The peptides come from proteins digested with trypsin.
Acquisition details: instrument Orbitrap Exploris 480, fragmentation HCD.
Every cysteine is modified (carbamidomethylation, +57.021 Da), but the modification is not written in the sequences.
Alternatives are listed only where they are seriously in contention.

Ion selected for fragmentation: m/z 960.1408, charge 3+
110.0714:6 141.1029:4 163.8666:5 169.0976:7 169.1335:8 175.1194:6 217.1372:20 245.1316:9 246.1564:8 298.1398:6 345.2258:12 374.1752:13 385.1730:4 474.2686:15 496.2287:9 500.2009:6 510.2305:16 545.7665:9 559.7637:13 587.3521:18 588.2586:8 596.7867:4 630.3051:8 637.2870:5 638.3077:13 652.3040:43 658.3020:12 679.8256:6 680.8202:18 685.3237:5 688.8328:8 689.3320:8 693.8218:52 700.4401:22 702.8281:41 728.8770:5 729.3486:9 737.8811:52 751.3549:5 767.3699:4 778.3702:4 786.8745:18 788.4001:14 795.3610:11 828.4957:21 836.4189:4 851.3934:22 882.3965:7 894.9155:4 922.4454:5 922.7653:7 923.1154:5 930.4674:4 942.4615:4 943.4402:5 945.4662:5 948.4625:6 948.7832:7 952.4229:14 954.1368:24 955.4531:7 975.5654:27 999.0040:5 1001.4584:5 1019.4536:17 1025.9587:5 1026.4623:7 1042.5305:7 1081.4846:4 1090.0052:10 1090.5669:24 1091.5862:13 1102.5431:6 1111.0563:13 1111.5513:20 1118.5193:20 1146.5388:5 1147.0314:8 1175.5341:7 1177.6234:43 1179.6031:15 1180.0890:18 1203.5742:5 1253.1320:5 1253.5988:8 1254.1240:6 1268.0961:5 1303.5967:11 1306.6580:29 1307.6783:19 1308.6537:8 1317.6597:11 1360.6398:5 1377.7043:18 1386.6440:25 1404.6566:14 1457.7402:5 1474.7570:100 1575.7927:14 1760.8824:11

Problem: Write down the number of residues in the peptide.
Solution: The peptide is 25 residues long.

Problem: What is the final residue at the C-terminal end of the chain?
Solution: Arginine, written R.

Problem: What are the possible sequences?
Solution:
* IMEFHHSHVGQTPAESDFQLLEVAR - confident

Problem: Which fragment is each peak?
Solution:
- 110.0714: immonium H
- 141.1029: int(PA-CO)
- 169.0976: int(PA)
- 175.1194: y1
- 217.1372: a2
- 245.1316: b2
- 246.1564: y2
- 298.1398: int(PAE)
- 345.2258: y3
- 374.1752: b3
- 385.1730: int(PAES)
- 474.2686: y4
- 500.2009: int(PAESD)
- 510.2305: b8²⁺
- 559.7637: b9²⁺
- 587.3521: y5
- 630.3051: a5
- 652.3040: b11²⁺
- 658.3020: b5
- 693.8218: b12-H2O²⁺
- 700.4401: y6
- 702.8281: b12²⁺
- 728.8770: y13-H2O²⁺
- 737.8811: y13²⁺
- 751.3549: b13²⁺
- 767.3699: a6
- 778.3702: b14-NH3²⁺
- 786.8745: b14²⁺
- 788.4001: y14²⁺
- 795.3610: b6
- 828.4957: y7
- 851.3934: b15²⁺
- 882.3965: b7
- 894.9155: b16²⁺
- 922.4454: y24³⁺
- 952.4229: b17²⁺
- 954.1368: p-H2O³⁺
- 975.5654: y8
- 999.0040: y18²⁺
- 1019.4536: b8
- 1025.9587: b18²⁺
- 1026.4623: b18²⁺ M+1
- 1042.5305: y19²⁺
- 1081.4846: b19-NH3²⁺
- 1102.5431: y20-NH3²⁺
- 1111.0563: y20²⁺
- 1111.5513: y20²⁺ M+1
- 1118.5193: b9
- 1146.5388: b20²⁺
- 1147.0314: b20²⁺ M+1
- 1175.5341: b10
- 1177.6234: y10
- 1253.1320: y22²⁺
- 1303.5967: b11
- 1306.6580: y11
- 1377.7043: y12
- 1386.6440: b12-H2O
- 1404.6566: b12
- 1457.7402: y13-NH3
- 1474.7570: y13
- 1575.7927: y14
- 1760.8824: y16